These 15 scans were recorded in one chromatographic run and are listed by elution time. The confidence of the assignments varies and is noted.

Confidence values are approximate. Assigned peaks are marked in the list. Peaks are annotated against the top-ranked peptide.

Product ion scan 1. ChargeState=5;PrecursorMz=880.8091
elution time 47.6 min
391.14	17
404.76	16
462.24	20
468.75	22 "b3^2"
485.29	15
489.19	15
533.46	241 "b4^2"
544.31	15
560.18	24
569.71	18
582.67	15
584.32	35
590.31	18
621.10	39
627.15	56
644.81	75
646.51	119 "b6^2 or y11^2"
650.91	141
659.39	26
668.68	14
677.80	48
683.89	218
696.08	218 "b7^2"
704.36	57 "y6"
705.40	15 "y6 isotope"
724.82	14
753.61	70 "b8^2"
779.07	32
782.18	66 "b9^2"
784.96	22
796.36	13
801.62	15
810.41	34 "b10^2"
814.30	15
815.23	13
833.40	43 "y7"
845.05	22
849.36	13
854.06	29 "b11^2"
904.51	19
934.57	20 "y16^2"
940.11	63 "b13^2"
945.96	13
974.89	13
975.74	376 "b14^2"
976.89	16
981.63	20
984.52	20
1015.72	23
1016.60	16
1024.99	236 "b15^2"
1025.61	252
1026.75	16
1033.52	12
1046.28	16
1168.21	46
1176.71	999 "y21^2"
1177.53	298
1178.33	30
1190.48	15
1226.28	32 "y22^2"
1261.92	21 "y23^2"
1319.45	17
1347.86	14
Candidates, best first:
#1 (+304.21)-AK(+304.21)QEPEVN(+0.98)GGSGDAVPSGNEVSENM(+15.99)EEEAENQAESR (98%)
Bonds covered: 13 of 35

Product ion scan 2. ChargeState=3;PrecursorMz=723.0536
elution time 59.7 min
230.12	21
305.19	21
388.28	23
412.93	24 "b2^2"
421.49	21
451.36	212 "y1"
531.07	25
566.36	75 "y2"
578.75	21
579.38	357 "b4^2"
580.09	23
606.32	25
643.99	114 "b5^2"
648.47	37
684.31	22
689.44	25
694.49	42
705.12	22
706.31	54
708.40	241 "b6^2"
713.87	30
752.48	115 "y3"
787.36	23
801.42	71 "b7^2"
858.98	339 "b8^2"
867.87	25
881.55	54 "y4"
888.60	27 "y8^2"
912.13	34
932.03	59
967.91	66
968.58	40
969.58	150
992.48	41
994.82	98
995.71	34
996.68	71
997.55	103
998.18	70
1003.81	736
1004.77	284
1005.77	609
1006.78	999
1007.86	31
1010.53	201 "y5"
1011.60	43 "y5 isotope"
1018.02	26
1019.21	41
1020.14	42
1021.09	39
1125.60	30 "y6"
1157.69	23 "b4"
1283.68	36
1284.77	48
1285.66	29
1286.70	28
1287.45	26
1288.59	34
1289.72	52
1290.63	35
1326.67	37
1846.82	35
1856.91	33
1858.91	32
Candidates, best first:
#1 (+304.21)-SK(+304.21)W(+31.99)DEEWDK(+304.21) (90%)
Bonds covered: 8 of 8

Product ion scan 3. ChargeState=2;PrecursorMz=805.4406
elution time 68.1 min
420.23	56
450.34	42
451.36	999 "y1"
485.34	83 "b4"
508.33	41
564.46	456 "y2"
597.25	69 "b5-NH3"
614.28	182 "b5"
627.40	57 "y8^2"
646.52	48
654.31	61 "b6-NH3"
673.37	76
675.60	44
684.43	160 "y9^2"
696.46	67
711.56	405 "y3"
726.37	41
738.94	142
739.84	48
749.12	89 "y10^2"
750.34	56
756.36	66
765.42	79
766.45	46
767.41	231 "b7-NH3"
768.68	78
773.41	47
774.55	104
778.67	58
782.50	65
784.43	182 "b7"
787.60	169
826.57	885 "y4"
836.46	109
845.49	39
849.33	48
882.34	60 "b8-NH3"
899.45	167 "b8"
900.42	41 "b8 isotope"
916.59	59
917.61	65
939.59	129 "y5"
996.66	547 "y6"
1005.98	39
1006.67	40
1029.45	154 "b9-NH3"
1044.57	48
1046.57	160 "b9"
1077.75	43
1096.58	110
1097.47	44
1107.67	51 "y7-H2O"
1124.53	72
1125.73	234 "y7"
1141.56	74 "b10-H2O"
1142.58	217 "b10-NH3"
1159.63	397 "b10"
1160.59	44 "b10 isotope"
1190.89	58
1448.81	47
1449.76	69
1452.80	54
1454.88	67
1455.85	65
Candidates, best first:
#1 LENQEGIDFIK(+304.21) (99%)
Bonds covered: 10 of 10

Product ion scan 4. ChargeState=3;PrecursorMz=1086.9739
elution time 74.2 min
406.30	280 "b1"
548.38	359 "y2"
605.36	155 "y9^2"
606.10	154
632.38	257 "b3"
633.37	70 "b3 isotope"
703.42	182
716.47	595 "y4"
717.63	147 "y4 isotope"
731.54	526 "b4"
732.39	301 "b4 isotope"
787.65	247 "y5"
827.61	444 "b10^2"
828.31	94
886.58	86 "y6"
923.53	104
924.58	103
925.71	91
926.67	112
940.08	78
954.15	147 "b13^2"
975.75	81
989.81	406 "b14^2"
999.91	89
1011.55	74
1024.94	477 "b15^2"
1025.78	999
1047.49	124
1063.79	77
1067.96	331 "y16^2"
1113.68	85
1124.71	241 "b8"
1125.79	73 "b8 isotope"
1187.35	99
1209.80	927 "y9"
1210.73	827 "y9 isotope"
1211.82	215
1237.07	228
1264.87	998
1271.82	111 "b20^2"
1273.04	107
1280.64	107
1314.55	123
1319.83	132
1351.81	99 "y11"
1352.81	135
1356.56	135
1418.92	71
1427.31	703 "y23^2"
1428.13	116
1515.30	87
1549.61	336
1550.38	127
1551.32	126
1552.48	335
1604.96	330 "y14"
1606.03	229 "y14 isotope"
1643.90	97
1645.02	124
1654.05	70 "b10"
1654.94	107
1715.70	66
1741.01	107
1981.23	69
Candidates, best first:
#1 (+304.21)-TPEVPPAQPK(+304.21)PGVAAPPEVAPAPK(+304.21) as its M+1 isotope (99%)
Bonds covered: 12 of 23

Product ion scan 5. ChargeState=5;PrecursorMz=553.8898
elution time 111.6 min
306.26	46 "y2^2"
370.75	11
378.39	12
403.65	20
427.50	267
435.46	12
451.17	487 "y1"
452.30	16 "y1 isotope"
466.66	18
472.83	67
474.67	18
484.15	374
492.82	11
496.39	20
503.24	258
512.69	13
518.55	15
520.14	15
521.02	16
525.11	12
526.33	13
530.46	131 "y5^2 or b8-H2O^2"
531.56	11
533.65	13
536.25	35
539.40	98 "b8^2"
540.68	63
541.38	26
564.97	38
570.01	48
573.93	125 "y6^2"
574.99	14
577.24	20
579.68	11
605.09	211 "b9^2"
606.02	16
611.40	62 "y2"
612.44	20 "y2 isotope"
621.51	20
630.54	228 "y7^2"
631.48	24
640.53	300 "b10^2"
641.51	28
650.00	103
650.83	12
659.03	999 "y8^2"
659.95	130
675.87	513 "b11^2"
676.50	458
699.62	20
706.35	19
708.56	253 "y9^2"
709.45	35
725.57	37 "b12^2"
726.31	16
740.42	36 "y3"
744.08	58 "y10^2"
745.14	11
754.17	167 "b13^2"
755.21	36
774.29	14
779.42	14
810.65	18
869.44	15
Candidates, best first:
#1 (+304.21)-EAHLPPGAMAAVGLSW(+3.99)EEC(+57.02)K(+304.21) (90%)
Bonds covered: 10 of 19

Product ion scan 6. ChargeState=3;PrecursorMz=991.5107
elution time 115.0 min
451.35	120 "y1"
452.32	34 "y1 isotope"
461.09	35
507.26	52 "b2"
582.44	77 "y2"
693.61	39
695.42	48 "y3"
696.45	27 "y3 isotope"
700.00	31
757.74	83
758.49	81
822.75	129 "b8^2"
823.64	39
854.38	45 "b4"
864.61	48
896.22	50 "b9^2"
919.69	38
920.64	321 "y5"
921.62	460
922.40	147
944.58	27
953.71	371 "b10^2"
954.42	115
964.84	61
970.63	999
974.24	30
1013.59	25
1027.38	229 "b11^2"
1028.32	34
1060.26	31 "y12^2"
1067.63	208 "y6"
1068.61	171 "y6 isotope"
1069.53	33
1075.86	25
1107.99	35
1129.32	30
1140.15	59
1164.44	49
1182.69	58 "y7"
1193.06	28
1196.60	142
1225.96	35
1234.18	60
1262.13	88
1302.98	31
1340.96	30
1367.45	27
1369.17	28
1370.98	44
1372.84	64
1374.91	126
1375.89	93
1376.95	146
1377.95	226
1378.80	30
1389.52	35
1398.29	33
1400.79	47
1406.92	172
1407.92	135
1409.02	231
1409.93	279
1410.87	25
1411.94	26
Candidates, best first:
#1 (+304.21)-SDW(+31.99)EVK(+304.21)EEM(+15.99)DFPQLMK(+304.21) (85%)
Bonds covered: 9 of 15

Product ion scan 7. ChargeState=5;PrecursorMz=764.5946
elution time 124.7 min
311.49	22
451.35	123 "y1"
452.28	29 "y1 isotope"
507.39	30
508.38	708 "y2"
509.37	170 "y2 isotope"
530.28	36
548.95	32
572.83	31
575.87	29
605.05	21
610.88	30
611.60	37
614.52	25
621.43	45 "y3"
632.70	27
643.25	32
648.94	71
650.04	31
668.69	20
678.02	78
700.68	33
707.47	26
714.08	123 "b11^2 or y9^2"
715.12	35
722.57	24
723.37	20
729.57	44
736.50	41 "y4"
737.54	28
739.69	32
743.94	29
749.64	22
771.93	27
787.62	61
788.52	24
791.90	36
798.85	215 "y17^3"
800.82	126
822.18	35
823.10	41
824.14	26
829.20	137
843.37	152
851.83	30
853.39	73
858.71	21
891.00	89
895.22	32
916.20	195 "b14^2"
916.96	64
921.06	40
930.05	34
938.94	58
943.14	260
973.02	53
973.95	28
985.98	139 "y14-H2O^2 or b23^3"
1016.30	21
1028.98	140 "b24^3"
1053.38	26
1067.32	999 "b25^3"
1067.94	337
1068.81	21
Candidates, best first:
#1 (+304.21)-AVTLHDQGTAQW(+31.99)ADLSSQFYLREEDIGK(+304.21) (65%)

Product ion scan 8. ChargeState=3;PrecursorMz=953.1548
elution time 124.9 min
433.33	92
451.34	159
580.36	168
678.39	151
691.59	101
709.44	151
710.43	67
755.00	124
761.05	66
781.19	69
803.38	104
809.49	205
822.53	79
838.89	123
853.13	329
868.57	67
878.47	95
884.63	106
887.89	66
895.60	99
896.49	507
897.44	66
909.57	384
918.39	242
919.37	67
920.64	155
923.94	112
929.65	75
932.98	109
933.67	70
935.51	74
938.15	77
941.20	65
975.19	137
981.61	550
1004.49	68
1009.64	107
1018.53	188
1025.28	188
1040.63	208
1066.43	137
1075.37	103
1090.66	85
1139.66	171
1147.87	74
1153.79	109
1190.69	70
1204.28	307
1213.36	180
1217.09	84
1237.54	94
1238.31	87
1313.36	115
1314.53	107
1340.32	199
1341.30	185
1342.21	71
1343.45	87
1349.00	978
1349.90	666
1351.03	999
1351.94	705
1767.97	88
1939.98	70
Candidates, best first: no confident match

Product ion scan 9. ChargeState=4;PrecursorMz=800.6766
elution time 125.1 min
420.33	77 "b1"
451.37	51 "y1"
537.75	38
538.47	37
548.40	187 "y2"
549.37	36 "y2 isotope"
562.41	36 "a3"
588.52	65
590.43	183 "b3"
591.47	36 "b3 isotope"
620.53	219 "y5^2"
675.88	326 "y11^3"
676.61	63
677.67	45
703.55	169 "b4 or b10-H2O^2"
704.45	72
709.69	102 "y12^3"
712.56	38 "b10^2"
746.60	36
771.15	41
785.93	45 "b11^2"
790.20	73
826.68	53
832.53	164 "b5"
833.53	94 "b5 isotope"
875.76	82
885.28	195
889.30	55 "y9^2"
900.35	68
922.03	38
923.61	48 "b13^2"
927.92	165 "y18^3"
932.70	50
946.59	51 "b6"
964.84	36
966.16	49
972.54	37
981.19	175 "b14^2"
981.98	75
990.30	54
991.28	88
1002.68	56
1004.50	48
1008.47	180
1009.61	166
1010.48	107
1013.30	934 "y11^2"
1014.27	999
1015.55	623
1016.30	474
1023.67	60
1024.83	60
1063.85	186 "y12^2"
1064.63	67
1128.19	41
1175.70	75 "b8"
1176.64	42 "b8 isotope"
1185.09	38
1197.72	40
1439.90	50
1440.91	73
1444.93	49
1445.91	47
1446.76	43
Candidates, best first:
#1 (+304.21)-DGLLENQTPEFFQDVC(+57.02)K(+304.21)PK(+304.21) and a sodium ion in place of a proton (+21.982 Da), position not fixed by the fragments (90%)

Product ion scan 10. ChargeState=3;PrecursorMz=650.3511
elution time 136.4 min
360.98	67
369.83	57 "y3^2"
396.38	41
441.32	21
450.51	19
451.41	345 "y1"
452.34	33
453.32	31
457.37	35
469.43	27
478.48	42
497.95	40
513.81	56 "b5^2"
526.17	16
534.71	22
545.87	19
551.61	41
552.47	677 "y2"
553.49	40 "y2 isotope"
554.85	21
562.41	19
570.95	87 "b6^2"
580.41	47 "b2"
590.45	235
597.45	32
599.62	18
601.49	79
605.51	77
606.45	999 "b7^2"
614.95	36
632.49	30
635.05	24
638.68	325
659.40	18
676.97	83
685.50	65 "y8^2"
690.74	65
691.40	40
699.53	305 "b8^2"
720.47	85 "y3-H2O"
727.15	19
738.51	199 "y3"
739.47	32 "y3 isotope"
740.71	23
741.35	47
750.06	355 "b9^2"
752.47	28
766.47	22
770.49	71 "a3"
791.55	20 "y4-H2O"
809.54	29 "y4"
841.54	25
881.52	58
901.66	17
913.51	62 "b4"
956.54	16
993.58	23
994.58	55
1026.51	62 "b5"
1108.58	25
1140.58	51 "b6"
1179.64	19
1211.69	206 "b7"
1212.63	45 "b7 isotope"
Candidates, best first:
#1 (+304.21)-FQW(+31.99)DLNAWTK(+304.21) (55%)

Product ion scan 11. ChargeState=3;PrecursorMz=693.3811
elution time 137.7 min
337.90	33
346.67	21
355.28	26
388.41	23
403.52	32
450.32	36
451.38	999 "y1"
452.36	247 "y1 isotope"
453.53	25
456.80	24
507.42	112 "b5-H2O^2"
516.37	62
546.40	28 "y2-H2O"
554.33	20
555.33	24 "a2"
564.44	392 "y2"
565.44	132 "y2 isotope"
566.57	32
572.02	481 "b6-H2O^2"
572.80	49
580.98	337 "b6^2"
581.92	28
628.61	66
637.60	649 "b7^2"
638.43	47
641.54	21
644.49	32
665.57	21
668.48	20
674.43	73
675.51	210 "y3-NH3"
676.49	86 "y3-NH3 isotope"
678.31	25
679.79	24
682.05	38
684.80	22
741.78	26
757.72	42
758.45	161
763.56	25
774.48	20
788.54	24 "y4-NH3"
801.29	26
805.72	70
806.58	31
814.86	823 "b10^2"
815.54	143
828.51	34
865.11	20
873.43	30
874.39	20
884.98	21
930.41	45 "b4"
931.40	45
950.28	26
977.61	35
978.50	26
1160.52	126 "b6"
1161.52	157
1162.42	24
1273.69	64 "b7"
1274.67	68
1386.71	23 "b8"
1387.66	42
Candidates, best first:
#1 (+304.21)-DYW(+31.99)ETELLQLK(+304.21) (75%)

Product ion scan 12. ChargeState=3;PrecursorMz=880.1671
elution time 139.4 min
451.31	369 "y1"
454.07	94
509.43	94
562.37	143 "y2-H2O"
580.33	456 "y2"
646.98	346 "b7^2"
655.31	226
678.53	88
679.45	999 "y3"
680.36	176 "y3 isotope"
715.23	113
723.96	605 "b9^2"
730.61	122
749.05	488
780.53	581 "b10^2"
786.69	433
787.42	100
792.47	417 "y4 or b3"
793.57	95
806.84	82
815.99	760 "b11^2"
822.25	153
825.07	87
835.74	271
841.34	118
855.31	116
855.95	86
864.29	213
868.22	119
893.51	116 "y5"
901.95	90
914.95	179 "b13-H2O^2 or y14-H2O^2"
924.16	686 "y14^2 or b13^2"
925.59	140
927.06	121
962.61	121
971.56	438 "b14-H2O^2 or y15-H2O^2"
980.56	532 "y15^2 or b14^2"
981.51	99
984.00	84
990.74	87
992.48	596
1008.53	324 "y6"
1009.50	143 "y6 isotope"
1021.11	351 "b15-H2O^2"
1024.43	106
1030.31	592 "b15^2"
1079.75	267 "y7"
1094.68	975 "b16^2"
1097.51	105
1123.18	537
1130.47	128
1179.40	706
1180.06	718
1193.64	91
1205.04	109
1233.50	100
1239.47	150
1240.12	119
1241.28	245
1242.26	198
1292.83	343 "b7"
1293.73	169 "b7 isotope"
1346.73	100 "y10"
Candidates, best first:
#1 (+304.21)-RW(+31.99)LLLC(+57.02)NPGLADTIVEK(+304.21) (55%)

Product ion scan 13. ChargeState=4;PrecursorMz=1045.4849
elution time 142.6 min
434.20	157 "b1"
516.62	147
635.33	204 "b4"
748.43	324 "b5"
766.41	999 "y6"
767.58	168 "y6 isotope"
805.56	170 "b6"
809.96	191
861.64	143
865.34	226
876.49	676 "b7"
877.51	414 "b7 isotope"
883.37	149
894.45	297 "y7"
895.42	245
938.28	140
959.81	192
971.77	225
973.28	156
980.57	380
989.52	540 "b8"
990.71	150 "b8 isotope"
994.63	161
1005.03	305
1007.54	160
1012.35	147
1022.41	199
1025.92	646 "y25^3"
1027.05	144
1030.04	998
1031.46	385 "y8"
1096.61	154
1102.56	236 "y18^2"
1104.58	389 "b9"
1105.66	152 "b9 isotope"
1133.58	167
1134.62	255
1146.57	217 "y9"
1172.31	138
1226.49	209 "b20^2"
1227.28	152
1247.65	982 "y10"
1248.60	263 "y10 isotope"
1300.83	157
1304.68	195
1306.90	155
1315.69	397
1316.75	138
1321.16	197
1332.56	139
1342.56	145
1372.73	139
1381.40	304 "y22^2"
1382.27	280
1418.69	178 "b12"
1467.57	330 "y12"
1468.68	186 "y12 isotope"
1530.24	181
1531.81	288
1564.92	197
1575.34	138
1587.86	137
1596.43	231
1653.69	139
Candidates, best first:
#1 (+304.21)-EGSGIGAIDSNLDW(+31.99)SHNFTNM(+15.99)LGYTDHQFTELTR (85%)
Bonds covered: 16 of 33

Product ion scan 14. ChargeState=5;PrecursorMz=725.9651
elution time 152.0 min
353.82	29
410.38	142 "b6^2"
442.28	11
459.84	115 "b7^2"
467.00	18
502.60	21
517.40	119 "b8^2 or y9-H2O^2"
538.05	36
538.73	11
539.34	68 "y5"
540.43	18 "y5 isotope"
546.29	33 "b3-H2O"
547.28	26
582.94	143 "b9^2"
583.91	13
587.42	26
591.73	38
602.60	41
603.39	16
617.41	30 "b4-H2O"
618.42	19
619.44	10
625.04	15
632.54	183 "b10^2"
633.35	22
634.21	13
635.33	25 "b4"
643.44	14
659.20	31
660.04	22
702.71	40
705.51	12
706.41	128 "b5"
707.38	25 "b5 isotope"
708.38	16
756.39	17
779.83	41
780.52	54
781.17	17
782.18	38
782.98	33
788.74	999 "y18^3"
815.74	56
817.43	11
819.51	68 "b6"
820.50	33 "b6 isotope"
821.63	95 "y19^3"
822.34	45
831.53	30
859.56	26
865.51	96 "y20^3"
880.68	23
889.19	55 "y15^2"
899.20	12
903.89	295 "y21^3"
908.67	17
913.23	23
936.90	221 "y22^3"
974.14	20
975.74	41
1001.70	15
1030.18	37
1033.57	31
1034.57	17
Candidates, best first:
#1 (+304.21)-SGDAAIVDMVPGK(+304.21)PMC(+57.02)VESFSDYPPLGR, carrying a sodium ion in place of a proton (+21.982 Da) at an undetermined site (90%)

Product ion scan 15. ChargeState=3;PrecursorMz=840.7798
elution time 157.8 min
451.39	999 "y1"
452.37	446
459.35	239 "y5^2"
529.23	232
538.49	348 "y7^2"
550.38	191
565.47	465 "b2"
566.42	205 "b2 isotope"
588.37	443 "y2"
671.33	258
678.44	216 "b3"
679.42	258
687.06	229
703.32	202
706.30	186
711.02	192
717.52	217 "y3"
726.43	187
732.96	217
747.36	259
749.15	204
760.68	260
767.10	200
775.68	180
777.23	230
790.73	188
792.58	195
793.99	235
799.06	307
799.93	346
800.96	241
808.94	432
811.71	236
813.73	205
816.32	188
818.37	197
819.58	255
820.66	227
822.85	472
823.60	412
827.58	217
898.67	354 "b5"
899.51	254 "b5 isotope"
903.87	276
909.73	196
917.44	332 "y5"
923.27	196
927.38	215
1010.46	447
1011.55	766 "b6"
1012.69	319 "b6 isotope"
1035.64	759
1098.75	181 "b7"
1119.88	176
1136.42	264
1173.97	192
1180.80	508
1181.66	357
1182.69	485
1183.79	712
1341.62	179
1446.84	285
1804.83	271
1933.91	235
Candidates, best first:
#1 (+304.21)-FLLGYLSW(+31.99)EGTAEEHK(+304.21) (85%)
Bonds covered: 10 of 15

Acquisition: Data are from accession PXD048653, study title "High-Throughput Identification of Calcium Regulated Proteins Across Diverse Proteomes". Sampled organism(s): Homo sapiens. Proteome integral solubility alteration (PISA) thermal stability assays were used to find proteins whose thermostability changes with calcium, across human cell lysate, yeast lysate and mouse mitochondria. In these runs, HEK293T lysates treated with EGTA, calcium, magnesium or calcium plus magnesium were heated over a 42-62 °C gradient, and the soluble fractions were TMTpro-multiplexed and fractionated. Sample details: strain: HEK293T; material: cell lysate, soluble fraction after heating; treatment: thermal gradient 42-62 °C (PISA); fraction: 3. The peptides result from digestion with trypsin. Spectra from Orbitrap Eclipse, fragmentation method CID. Fragments were measured at unit resolution, so match them within 0.5 m/z.